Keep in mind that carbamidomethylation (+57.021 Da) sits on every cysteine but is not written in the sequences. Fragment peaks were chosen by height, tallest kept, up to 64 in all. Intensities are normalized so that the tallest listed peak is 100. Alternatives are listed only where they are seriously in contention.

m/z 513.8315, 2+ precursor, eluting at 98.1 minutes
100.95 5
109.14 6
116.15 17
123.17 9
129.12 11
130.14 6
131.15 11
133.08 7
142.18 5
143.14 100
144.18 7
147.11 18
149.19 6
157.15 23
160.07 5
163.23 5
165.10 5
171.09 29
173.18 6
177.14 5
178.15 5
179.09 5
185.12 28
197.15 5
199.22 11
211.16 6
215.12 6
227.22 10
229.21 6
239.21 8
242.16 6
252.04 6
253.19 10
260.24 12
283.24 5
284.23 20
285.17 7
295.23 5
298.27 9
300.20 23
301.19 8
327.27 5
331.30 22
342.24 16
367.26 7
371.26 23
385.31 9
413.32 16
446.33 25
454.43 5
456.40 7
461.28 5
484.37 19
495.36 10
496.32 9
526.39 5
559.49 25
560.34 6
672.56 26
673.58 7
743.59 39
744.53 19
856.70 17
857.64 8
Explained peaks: 129.12 [y1-H2O+]; 143.14 [a2+]; 147.11 [y1+]; 171.09 [b2+]; 242.16 [y2-H2O+]; 260.24 [y2+]; 284.23 [b3+]; 327.27 [a4+]; 331.30 [y3+]; 446.33 [y4+]; 559.49 [y5+]; 560.34 [y5+ 13C]; 672.56 [y6+]; 673.58 [y6+ 13C]; 743.59 [y7+]; 744.53 [y7+ 13C]; 856.70 [y8+]; 857.64 [y8+ 13C]
Sequence: GILALIDALK - almost certain
PTMs: none
Elemental formula: C48H87N11O13
Mass error: -0.0 ppm
Share of listed intensity explained: 48%
Backbone bonds with an ion: 8 of 9
Observed mass: 1025.648 Da
Cleavage: one end was not made by the enzyme

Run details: The enzyme used for digestion was trypsin. Fragmentation technique: HCD. The fragment scans are low resolution (about ±0.5 m/z).